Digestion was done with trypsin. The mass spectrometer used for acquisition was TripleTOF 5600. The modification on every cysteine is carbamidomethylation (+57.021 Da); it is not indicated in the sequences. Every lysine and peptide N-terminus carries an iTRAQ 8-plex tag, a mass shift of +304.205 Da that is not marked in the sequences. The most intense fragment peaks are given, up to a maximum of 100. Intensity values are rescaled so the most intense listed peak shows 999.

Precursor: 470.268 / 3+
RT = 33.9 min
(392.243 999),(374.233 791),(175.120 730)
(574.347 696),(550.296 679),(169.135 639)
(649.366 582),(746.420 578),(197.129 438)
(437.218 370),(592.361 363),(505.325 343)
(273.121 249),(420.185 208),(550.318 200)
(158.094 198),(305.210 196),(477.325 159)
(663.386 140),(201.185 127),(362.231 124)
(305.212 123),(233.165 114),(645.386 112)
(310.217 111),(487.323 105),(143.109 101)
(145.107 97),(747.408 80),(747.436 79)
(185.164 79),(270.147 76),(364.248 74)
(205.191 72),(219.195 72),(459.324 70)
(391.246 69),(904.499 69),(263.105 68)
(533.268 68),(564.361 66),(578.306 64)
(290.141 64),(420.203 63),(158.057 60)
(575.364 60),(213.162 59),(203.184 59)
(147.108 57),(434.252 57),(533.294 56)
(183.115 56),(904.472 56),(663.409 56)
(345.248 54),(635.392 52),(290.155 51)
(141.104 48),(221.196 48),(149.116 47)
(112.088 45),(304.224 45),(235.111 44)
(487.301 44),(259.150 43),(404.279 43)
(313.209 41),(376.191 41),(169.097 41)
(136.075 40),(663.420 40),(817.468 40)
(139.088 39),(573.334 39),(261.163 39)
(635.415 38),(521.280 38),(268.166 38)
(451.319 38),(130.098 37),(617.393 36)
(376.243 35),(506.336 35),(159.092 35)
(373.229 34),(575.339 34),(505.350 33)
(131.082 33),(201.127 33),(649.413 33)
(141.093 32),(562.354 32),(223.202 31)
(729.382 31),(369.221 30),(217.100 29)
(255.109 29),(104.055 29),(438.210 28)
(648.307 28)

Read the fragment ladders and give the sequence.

Neutral precursor mass: 1407.782 Da, from m/z 470.268 at charge 3+.

y ions in order from the C-terminus, measured from water plus a proton (19.018):
y1 175.120: +156.102 = R
y2 290.141: +115.021 = D
y3 437.218: +147.077 = F
y4 550.296: +113.078 = L/I
y5 649.366: +99.070 = V
y6 746.420: +97.054 = P
y7 817.468: +71.048 = A
y8 904.499: +87.031 = S
From the last y ion to the intact peptide (MH+): 504.29 = a gap, perhaps A + E, after taking off the terminal +304.21

b series (read from the N-terminus; start 1.007, a proton):
b1 392.243: +391.236 = S with the terminal +304.21
b2 505.325: +113.082 = L/I
b3 592.361: +87.036 = S
b4 663.409: +71.048 = A

This spectrum was matched to SISAPVIFDR, which has a computed mass of 1407.803 Da. Caveat: nothing in these steps tells L from I.

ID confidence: very strong, 99%
Annotation:
112.088 imm(R-NH3)
141.104 internal AP-CO
158.094 y1-NH3
169.097 internal AP
169.135 internal PV-CO
175.120 y1
185.164 internal VI-CO
197.129 internal PV
213.162 internal VI
268.166 internal APV
273.121 y2-NH3
290.141 y2
305.212 tag ion
364.248 a1
392.243 b1
420.185 y3-NH3
437.218 y3
477.325 a2
487.323 b2-H2O
505.325 b2
533.268 y4-NH3
550.296 y4
564.361 a3
574.347 b3-H2O
592.361 b3
645.386 b4-H2O
649.366 y5
663.409 b4
729.382 y6-NH3
746.420 y6
817.468 y7
904.499 y8